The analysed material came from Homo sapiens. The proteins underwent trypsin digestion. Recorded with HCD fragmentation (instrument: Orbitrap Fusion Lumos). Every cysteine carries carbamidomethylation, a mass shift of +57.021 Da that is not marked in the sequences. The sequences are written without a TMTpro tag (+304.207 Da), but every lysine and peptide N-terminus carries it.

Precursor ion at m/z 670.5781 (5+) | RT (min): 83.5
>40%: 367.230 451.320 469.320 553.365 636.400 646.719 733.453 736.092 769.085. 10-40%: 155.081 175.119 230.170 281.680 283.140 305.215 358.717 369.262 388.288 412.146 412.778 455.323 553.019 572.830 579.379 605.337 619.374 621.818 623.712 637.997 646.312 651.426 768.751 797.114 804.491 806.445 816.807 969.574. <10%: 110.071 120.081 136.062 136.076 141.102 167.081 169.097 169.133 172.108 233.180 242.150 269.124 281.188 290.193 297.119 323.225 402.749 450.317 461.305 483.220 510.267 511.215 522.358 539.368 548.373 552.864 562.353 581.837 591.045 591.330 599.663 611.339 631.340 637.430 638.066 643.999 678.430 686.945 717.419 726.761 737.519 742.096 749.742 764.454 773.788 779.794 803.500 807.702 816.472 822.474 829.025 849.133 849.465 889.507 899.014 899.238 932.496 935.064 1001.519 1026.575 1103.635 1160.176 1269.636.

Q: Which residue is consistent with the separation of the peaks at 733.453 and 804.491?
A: The residue matching the gap of 71.038 is alanine (A), residue mass 71.037.

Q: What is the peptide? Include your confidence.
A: KSLPAPVAQRPDS(+79.97)PGGGLQAPGQK 99%

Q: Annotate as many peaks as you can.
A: internal PA-CO at 141.102; internal PG at 155.081; internal PA at 169.097; internal LQ at 242.150; internal PGGG at 269.124; y2-NH3++ at 281.680; internal PGQ at 283.140; y2++ at 290.193; intact tag at 305.215; y4-NH3++ at 358.717; y4++ at 367.230; b1++ at 369.262; y5++ at 402.749; b2++ at 412.778; y1+ at 451.320; b3++ at 469.320; internal PGGGLQ at 510.267; b10+++ at 553.019; b5++ at 553.365; y2-NH3+ at 562.353; y2+ at 579.379; y3-NH3+ at 619.374; b12+++ at 623.712; y3+ at 636.400; b7++ at 651.426; b8-NH3++ at 678.430; b8++ at 686.945; y4+ at 733.453; b1+ at 737.519; b16+++ at 749.742; b17+++ at 768.751; b17+++ 13C at 769.085; y5+ at 804.491; b18+++ at 806.445; b10++ at 829.025; b19+++ at 849.133; b19+++ 13C at 849.465; b12++ at 935.064; b13-H3PO4++ at 969.574; b17-H3PO4++ at 1103.635; b18-H3PO4++ at 1160.176

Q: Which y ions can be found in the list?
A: y1, y2, y3, y4 and y5.